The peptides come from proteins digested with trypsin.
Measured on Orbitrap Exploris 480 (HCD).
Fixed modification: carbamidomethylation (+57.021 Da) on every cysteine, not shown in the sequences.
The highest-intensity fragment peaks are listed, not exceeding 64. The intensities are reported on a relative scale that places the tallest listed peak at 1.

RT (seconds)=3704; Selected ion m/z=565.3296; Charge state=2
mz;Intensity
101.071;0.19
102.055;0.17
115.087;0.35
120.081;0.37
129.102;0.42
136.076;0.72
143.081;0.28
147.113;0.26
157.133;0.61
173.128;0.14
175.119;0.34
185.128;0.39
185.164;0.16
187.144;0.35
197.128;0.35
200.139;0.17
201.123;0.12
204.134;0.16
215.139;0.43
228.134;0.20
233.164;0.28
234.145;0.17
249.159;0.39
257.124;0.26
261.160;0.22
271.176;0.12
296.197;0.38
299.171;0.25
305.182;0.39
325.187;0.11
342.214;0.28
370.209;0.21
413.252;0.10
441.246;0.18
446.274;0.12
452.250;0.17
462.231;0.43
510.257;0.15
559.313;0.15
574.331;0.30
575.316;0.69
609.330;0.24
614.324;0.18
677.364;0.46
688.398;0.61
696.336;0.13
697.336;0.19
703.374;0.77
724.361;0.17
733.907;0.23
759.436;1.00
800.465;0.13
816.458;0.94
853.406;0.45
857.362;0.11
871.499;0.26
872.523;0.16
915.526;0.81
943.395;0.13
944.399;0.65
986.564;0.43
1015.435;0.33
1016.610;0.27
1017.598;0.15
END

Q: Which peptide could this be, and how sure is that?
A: ITVLEQSLAR
Certainty: 90%

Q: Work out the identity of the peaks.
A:
mz,ion
816.458,y7
915.526,y8
703.374,y6
215.139,b2
296.197,b3-H2O
197.128,b2-H2O
187.144,a2
175.119,y1
574.331,y5
342.214,y3-NH3
101.071,Imm-Q
102.055,Imm-E
446.274,y4
Likely co-fragmented peptide: AAGGLAIIGTER, charge 2, m/z 564.82; its peaks: b2 143.081, b4 257.124, b5 370.209, b6 441.246, y4 462.231, y5 575.316, y6 688.398, y7 759.436, y8 872.523, y10 986.564